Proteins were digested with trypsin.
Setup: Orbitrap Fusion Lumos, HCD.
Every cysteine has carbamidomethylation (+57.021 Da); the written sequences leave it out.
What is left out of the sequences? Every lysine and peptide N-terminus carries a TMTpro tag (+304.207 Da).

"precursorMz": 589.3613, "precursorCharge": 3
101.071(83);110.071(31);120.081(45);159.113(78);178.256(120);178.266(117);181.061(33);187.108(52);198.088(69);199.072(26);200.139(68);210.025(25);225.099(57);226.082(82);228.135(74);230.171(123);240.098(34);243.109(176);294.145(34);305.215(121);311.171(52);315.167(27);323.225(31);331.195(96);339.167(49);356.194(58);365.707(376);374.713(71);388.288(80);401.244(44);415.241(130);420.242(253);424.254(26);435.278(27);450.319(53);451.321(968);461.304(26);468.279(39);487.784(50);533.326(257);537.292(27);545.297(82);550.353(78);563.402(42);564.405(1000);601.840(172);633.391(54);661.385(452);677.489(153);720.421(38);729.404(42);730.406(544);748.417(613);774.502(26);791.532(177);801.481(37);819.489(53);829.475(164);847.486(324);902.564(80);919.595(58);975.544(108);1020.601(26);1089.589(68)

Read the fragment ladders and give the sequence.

The precursor sits at m/z 589.3613 with charge 3+, so the neutral mass is 1765.062 Da.

y series from the C-terminal end, starting value H2O + H+ (19.018):
y1 451.321: +432.303 = K(+304.21)
y2 564.405: +113.084 = L/I
y3 677.489: +113.084 = L/I
y4 791.532: +114.043 = N
y5 919.595: +128.063 = Q
Subtract the last y ion from the whole peptide (MH+): 846.47 = a gap of unknown composition

b series from the N-terminal end, starting value H+ (1.007):
b1 420.242: +419.235 = D with the terminal +304.21
b2 533.326: +113.084 = L/I
b3 661.385: +128.059 = Q
b4 748.417: +87.032 = S
b5 847.486: +99.069 = V
b6 975.544: +128.058 = Q
b7 1089.589: +114.045 = N
From the last b ion up to MH+ less water: 658.47 = a gap of unknown composition

Answer: the peptide is DLQSVQNLLK, with calculated mass 1765.059 Da. Note that the steps do not separate L from I.

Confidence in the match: firm
Fragment assignments: 451.321 [y1+] | 564.405 [y2+] | 677.489 [y3+] | 791.532 [y4+] | 919.595 [y5+] | 420.242 [b1+] | 533.326 [b2+] | 661.385 [b3+] | 748.417 [b4+] | 847.486 [b5+] | 975.544 [b6+] | 1089.589 [b7+] | 774.502 [y4-NH3+] | 902.564 [y5-NH3+] | 730.406 [b4-H2O+] | 829.475 [b5-H2O+] | 633.391 [a3+] | 720.421 [a4+] | 819.489 [a5+] | 159.113 [internal SV-CO] | 187.108 [internal SV] | 200.139 [internal VQ-CO] | 228.135 [internal VQ] | 243.109 [internal QN] | 315.167 [internal QSV] | 356.194 [internal QNL] | 101.071 [imm Q] | 305.215 [cleaved tag]